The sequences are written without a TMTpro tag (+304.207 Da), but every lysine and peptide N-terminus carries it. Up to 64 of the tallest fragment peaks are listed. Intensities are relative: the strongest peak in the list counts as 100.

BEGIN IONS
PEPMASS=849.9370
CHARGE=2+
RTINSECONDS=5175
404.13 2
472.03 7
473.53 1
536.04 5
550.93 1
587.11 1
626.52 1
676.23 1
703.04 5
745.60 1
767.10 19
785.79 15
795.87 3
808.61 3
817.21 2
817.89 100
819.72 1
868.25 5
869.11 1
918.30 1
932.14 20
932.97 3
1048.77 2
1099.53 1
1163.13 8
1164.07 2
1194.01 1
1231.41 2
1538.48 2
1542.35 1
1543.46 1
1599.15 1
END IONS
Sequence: VM[+15.9949]TDPIADM[+15.9949]LTR
Assignment confidence: 90%
Formula: C65[13C]7H124N16[15N]2O24S2; Intensity explained: 28%; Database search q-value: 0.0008; Order not fixed by the main ion series: M2-D4, P5-D8, M9-R12
Annotation: 404.13 is b1 | 536.04 is y4 | 767.10 is b4 | 817.21 is y7-H2O | 932.14 is y8 | 932.97 is y8 isotope | 1163.13 is b8 | 1164.07 is b8 isotope

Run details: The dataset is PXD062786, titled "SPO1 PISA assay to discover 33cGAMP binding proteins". Sampled organism(s): Bacillus phage SPO1. The study asks which proteins in Bacillus phage SPO1-infected cell lysate bind the bacterial immune signal 3′3′-cGAMP, as part of discovering the anti-CBASS protein Acb4. Lysates were incubated with buffer, 3′3′-cGAMP or 3′3′-cGG, heated across a temperature gradient, and the soluble proteins were compared by TMT-multiplexed proteome integral solubility alteration (PISA) proteomics. Recorded for this sample: material: phage-infected cell lysate; extract: soluble protein after heat treatment (PISA); multiplexed conditions: buffer control, 3′3′-cGAMP 200 µM, 3′3′-cGG 200 µM; heat gradient 48–58 °C. Peptides were generated by digestion with trypsin. How were the spectra acquired? On Orbitrap Eclipse, using CID. The fragment scans are low resolution (about ±0.5 m/z).